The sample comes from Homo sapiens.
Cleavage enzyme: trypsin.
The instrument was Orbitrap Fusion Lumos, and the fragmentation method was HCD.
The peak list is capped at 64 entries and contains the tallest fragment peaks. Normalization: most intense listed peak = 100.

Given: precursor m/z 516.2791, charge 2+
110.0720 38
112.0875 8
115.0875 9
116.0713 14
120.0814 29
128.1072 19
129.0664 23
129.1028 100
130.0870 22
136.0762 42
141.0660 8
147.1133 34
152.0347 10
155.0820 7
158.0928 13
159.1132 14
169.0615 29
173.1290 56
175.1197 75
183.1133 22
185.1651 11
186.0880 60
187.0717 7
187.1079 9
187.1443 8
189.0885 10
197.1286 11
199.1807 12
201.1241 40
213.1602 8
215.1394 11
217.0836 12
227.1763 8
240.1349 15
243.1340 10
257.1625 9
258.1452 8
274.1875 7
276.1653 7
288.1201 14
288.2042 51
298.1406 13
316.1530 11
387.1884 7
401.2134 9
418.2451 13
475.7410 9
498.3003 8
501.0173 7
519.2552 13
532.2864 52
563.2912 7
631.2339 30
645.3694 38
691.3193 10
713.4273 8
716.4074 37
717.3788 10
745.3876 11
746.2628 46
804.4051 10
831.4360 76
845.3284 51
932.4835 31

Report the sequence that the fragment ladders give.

The precursor ion at m/z 516.2791 carries charge 2+, so its neutral mass is 1030.544 Da.

y ladder from the C-terminus, baseline water + proton = 19.018:
y 418.2451: +399.2273 = unidentified residues
y 532.2864: +114.0413 = N
y 645.3694: +113.0830 = L/I
y 716.4074: +71.0380 = A
y 831.4360: +115.0286 = D
y 932.4835: +101.0475 = T
Delta (MH+ - last y): 99.07 = V

b ions read from the N-terminal end; the starting point is a proton (1.007):
b2 201.1241: +200.1168 = maybe L/I + S, or T + V; order not shown
b3 316.1530: +115.0289 = D
b4 387.1884: +71.0354 = A

Combined: VTDALN[399.2273 Da]. These steps give only the mass of each gap. Mass does not tell L from I, so L stands for either.

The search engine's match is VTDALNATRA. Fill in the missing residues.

399.2273: ATRA, 399.223 by calculation
Total: 1030.541 Da calculated, 1030.544 Da from the precursor.

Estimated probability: 99%
Fragment matches: {"418.2451": "y4", "532.2864": "y5 +N", "645.3694": "y6 +L", "716.4074": "y7 +A", "831.4360": "y8 +D", "932.4835": "y9 +T", "201.1241": "b2 +VT", "316.1530": "b3 +D", "387.1884": "b4 +A", "401.2134": "y4-NH3", "183.1133": "b2-H2O", "298.1406": "b3-H2O", "173.1290": "a2", "288.1201": "int TDA", "112.0875": "immonium R-NH3"}